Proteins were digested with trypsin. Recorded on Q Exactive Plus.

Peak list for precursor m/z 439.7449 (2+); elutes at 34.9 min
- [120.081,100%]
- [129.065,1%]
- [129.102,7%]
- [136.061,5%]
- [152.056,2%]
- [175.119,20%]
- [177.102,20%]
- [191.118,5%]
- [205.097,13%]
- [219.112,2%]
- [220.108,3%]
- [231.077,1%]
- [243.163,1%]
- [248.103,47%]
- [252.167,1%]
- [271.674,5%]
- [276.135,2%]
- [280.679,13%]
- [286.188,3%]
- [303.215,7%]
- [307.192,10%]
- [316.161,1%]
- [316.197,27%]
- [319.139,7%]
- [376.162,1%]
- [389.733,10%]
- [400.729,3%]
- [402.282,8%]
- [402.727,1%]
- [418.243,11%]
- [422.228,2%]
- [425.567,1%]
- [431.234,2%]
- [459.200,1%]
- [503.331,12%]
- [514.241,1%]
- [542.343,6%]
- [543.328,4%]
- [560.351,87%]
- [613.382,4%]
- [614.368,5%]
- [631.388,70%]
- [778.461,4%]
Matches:
1) (carb)-GFAGTVKR, good, 90%
PTMs: carbamylation on the N-terminus; Precursor mass error: -2.0 ppm; Matched intensity: 87%; Backbone bonds with an ion: 7 of 7; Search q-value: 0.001; Neutral mass: 877.475 Da; Residues whose order the peaks leave open: none
Peak identities: 120.081 -> immonium F; 560.351 -> y5; 631.388 -> y6; 248.103 -> b2; 316.197 -> y6++; 175.119 -> y1; 280.679 -> y5++; 503.331 -> y4; 389.733 -> y7++; 307.192 -> y6-H2O++; 402.282 -> y3; 319.139 -> b3; 303.215 -> y2; 542.343 -> y5-H2O; 191.118 -> int. FA-CO; 271.674 -> y5-H2O++; 614.368 -> y6-NH3; 543.328 -> y5-NH3; 778.461 -> y7; 613.382 -> y6-H2O; 286.188 -> y2-NH3; 220.108 -> a2; 276.135 -> int. FAG; 431.234 -> prec-NH3++; 219.112 -> int. FA; 459.200 -> b5-H2O; 129.065 -> int. AG; 376.162 -> b4; 252.167 -> y4++; 243.163 -> y4-H2O++